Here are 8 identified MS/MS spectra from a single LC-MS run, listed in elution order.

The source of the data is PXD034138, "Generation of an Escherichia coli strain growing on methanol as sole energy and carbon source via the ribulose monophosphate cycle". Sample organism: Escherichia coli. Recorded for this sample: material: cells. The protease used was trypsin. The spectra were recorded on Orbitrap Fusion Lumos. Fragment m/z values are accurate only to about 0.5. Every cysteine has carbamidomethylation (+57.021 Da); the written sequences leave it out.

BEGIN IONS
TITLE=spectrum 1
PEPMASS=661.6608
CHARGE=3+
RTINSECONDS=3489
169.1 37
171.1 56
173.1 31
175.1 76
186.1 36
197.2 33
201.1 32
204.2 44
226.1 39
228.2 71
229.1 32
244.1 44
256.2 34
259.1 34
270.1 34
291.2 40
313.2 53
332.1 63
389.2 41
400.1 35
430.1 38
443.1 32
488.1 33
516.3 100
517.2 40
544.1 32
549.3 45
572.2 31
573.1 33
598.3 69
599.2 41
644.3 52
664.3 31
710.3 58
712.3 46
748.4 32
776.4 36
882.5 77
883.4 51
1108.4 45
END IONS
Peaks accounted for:
204.2,y2 +GK
291.2,y3 +S
1108.4,y10
256.2,b2 +RV
516.3,b4 +PY
332.1,b5++ +M(ox)
186.1,y2-H2O
228.2,a2
776.4,y7 or b6
517.2,b4 isotope
Best match: RVPYM(ox)LVCGDKEVESGK, probability 90%
PTMs: oxidation on M5
Calculated mass: 1981.9601 Da
Bond coverage: 6 of 16

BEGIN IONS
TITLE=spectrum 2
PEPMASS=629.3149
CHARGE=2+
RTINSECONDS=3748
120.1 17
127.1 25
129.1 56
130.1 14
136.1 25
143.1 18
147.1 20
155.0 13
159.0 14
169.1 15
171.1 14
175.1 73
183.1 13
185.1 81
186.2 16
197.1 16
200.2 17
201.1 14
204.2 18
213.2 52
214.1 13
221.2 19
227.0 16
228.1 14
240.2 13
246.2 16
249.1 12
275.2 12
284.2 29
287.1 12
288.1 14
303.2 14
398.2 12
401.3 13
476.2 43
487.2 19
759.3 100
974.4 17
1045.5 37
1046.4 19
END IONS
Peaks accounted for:
175.1,y1 +R
476.2,y3 +WD
759.3,y6 +PAD
974.4,y8 +SQ
1045.5,y9 +A
213.2,b2 +LV
284.2,b3 +A
185.1,a2
159.0,immonium W
1046.4,y9 isotope
Best match: LVASQPADWDR, probability 99%
PTMs: none
Calculated mass: 1256.6149 Da
Bond coverage: 5 of 10

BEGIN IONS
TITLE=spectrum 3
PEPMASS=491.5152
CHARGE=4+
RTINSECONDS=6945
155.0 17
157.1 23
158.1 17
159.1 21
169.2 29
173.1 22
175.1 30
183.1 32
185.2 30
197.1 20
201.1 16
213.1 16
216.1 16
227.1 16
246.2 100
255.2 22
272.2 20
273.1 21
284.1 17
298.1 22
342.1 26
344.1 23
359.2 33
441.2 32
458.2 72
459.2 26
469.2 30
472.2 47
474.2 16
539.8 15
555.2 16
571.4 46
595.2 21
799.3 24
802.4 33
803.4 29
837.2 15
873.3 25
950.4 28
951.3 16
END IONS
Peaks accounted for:
175.1,y1 +R
246.2,y2 +A
458.2,y4 +PD
595.2,y5 +H
298.1,y5++
950.4,y8 +LEI
539.8,y9++ +K
201.1,b2 +EA
472.2,b5 +LGT
802.4,b14++
157.1,y1-H2O
441.2,y4-NH3
183.1,b2-H2O
173.1,a2
159.1,immonium W
459.2,y4 isotope
951.3,y8 isotope
Best match: EALGTNWLKLEIHPDAR, probability 99%
PTMs: none
Calculated mass: 1962.0323 Da
Bond coverage: 9 of 16

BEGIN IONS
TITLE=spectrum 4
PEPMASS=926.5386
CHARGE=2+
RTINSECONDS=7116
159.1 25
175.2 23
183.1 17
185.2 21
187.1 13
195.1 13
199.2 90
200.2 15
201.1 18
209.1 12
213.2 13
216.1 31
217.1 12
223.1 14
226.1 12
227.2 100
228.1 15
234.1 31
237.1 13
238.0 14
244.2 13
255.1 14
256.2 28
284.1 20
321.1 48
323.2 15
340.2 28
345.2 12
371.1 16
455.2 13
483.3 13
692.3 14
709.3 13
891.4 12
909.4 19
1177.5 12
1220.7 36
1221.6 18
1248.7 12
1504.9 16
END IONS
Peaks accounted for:
234.1,y2 +SK
321.1,y3 +S
227.2,b2 +LL
340.2,b3 +L
1248.7,b12
216.1,y2-H2O
209.1,b2-H2O
199.2,a2
1220.7,a12
159.1,immonium W
Best match: LLLVTPRPGTISPWSSK, probability 90%
PTMs: none
Calculated mass: 1851.0618 Da
Bond coverage: 5 of 16

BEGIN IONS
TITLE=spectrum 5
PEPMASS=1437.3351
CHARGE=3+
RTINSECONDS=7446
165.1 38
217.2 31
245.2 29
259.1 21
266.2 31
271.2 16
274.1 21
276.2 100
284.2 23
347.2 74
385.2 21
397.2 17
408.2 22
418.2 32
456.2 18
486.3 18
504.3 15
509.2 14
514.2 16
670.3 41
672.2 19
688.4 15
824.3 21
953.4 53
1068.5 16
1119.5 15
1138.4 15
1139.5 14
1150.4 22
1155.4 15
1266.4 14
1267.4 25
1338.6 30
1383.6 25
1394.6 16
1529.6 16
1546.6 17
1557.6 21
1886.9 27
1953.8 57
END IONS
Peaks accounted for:
284.2,y2 +HK
397.2,y3 +L
688.4,y5 +QY
953.4,y7 +HQ
1068.5,y8 +D
1383.6,y11 +AED
1546.6,y12 +Y
1953.8,y15 +PFY
276.2,b2 +FQ
347.2,b3 +A
418.2,b4 +A
1886.9,b17
266.2,y2-H2O
670.3,y5-H2O
1529.6,y12-NH3
259.1,b2-NH3
1119.5,b21-H2O++
Best match: FQAAMLAADDDRHITTEIANATPFYYAEDDHQQYLHK, probability 90%
PTMs: none
Calculated mass: 4308.9811 Da
Bond coverage: 12 of 36

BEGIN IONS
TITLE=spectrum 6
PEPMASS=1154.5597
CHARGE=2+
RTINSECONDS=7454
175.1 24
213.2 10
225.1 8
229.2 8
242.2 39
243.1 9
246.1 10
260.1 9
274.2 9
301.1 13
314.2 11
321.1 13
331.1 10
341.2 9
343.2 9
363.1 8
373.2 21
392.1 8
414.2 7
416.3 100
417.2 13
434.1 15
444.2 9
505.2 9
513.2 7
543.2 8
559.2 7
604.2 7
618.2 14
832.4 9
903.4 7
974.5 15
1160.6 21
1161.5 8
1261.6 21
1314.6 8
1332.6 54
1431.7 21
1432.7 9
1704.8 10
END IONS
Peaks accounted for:
175.1,y1 +R
246.1,y2 +A
416.3,y4 +GL
618.2,y6 +SD
832.4,y8 +TI
903.4,y9 +A
974.5,y10 +A
1160.6,y12 +GE
1261.6,y13 +T
1332.6,y14 +A
1431.7,y15 +V
1704.8,y17 +CL
242.2,b2 +IQ
373.2,b3 +M
444.2,b4 +A
604.2,b5 +C
229.2,y2-NH3
341.2,y3-H2O
513.2,y5-H2O
1314.6,y14-H2O
225.1,b2-NH3
417.2,y4 isotope
1161.5,y12 isotope
1432.7,y15 isotope
Best match: IQMACCLVATGEAATISDGLAR, probability 99%
PTMs: only the fixed ones
Calculated mass: 2307.1021 Da
Bond coverage: 15 of 21

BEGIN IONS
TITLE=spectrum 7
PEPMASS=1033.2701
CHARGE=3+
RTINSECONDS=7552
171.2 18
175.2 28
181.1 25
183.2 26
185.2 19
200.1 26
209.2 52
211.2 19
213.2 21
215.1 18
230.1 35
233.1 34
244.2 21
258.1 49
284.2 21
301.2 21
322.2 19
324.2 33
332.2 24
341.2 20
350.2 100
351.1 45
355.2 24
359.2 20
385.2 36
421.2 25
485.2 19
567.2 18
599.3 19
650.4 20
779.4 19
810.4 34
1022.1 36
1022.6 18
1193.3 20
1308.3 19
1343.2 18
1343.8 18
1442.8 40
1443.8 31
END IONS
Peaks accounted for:
175.2,y1 +R
322.2,y2 +M(ox)
1442.8,y26++
213.2,b2 +VL
350.2,b3 +H
421.2,b4 +A
211.2,b4++
650.4,b6 +TQ
779.4,b7 +E
185.2,a2
332.2,b3-H2O or y5++
Best match: VLHATQELVTLGLAKPILIGRPNVIEM(ox)R, probability 90%
PTMs: oxidation on M27
Calculated mass: 3096.7845 Da
Bond coverage: 7 of 27

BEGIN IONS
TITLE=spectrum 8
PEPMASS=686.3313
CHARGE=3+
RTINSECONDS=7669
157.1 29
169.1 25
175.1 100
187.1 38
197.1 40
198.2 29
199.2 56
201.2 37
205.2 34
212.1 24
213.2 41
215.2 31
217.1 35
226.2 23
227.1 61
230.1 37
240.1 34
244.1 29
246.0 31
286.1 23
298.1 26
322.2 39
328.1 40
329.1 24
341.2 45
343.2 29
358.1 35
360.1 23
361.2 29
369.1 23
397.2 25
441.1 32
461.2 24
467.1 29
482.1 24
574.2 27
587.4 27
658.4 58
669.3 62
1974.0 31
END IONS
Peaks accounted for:
175.1,y1 +R
322.2,y2 +F
215.2,b2 +IT
587.4,b5 +MLQ
157.1,y1-H2O
197.1,b2-H2O
187.1,a2
230.1,y3++ or b4++
441.1,y3-H2O or b4-H2O
Best match: ITMLQQEIDEYYAHFR, probability 90%
PTMs: none
Calculated mass: 2055.9724 Da
Bond coverage: 4 of 15